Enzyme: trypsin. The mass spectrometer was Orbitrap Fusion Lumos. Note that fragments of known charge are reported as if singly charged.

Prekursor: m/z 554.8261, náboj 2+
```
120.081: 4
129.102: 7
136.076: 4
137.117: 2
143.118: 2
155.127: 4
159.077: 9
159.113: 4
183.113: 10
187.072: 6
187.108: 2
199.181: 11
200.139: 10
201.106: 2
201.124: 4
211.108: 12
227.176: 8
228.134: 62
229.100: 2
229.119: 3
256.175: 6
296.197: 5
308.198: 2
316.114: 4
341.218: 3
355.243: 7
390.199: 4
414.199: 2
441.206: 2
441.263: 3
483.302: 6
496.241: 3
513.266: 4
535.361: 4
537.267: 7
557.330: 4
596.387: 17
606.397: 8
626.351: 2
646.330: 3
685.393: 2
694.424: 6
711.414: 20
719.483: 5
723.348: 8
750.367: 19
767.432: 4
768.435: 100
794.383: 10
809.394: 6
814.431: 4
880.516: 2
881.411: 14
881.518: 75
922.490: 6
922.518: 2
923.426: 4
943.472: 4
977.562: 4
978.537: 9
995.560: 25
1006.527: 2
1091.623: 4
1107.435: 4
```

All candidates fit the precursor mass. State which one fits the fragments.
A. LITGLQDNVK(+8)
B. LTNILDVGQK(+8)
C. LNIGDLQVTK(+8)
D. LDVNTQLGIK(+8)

C, peptide LNIGDLQVTK(+8).

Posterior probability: 0.99
Assignments:
ion	m/z
y1-H2O	137.117
y1	155.127
int(VT-H2O)	183.113
a2	200.139
int(VT)	201.124
b2-NH3	211.108
b2	228.134
int(DL)	229.119
y2	256.175
b3	341.218
y3	355.243
int(GDLQ)	414.199
y8 2+	441.263
y4	483.302
b5-NH3	496.241
b5	513.266
y5	596.387
b6	626.351
y6	711.414
y7	768.435
y8	881.518
y9-NH3	978.537
y9	995.560